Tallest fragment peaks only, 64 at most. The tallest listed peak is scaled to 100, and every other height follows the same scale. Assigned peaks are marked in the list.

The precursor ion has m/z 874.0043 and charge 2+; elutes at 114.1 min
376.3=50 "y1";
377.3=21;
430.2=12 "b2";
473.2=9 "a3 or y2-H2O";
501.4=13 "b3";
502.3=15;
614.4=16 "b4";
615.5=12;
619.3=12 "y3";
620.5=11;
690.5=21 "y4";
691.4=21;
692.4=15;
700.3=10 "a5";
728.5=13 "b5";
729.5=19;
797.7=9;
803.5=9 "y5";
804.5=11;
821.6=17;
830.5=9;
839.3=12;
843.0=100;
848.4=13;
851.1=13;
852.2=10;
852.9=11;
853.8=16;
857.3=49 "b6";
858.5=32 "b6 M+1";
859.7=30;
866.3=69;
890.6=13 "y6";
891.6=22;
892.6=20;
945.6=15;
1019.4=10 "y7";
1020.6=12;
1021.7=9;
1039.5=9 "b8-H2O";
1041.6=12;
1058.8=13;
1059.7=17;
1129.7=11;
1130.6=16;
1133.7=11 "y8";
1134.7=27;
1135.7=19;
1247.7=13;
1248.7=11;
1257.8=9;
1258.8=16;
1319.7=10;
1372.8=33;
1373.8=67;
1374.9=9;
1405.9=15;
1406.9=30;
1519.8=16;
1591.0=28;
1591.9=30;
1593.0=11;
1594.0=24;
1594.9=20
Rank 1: [+229.1629]-LSALNESLAQDK[+229.1629]
How sure: 99%
Formula: C70[13C]8H133N17[15N]2O25; Monoisotopic mass: 1745.9929 Da; Precursor error: +0.7 ppm; Bonds covered: 9 of 11; Order taken from the database: L1-S2, Q10-D11

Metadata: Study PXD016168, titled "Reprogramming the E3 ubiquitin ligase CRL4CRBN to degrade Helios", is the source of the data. Source organism: Homo sapiens. Recorded for this sample: run type: fraction series; strain: Jurkat; material: cells; health: T-cell acute lymphoblastic leukemia cell line; time: 4 hours; tmt channels: vehicle (DMSO) x3, ALV1 1 µM, ALV2 1 µM; fraction: 15. Cleaved with trypsin. The fragmentation method was CID, and the measurements were made on Orbitrap Fusion Lumos. Fragment m/z values are accurate only to about 0.5.